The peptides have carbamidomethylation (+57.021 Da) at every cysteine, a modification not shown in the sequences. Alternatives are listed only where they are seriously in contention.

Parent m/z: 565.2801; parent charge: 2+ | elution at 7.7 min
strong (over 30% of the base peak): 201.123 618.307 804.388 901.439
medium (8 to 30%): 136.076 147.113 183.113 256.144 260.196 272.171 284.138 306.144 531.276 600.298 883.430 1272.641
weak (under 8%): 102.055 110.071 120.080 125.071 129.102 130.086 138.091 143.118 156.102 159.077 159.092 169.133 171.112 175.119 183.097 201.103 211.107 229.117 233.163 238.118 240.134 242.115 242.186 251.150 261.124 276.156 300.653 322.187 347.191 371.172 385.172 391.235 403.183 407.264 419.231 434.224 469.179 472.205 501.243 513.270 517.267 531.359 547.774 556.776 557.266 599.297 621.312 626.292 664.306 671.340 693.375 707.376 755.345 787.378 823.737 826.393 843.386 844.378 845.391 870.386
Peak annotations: y1 +K (147.113), y2 +E (276.156), y3 +A (347.191), y4 +S (434.224), y5 +P (531.276), y6 +S (618.307), y7 +W (804.388), y8 +P (901.439), b2 +EV (229.117), y1-18 (129.102), y1-17 (130.086), y5-18 (513.270), y6-18 (600.298), y6-18^2 (300.653), y8-18 (883.430), b2-18 (211.107), a1 (102.055), a2 (201.123), SA internal (159.077), PW-28 internal (256.144), PW internal (284.138), PWS internal (371.172), PSAE internal (385.172), PWSPSA internal (626.292), imm(W) (159.092)
Proposed peptides:
1. EVPWSPSAEK: confident, 99%
Mods: none; Calculated mass: 1128.5451 Da; Matched intensity: 66%; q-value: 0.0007; Residues whose order the peaks leave open: E1-V2

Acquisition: Sample conditions: material: cells. Peptides were generated by digestion with trypsin. Spectra were acquired on Orbitrap Fusion Lumos.